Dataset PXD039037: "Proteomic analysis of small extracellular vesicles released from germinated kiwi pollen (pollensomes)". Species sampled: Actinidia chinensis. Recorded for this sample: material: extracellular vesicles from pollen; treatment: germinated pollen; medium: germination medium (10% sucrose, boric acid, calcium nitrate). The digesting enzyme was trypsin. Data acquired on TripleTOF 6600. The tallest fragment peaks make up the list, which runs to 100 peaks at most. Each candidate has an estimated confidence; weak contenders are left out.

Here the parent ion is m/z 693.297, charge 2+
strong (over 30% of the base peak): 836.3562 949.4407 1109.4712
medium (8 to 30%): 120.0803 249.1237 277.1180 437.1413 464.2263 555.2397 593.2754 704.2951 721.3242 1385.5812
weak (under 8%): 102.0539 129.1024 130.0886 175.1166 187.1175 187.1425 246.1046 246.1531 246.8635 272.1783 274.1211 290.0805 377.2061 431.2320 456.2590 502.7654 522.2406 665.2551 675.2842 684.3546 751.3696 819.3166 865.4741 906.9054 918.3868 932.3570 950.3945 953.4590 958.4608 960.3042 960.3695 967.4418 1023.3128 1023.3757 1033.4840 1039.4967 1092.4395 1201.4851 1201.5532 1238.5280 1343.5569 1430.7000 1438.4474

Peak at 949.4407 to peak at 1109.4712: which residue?
Observed 160.0305, residue mass 160.0306, matched to cysteine (C) with carbamidomethylation.

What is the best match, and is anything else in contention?
FEC(cam)LDQESMAR - confident

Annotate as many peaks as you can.
102.0539 imm. E | 120.0803 imm. F | 175.1166 y1+ | 246.1531 y2+ | 249.1237 a2+ | 274.1211 internal-C(cam)L | 277.1180 b2+ | 290.0805 internal-EC(cam) | 437.1413 b3+ | 464.2263 y4+ | 555.2397 y9++ | 593.2754 y5+ | 665.2551 b5+ | 704.2951 y6-NH3+ | 721.3242 y6+ | 819.3166 y7-NH3+ | 836.3562 y7+ | 949.4407 y8+ | 1092.4395 y9-NH3+ | 1109.4712 y9+ | 1238.5280 y10+ | 1385.5812 prec+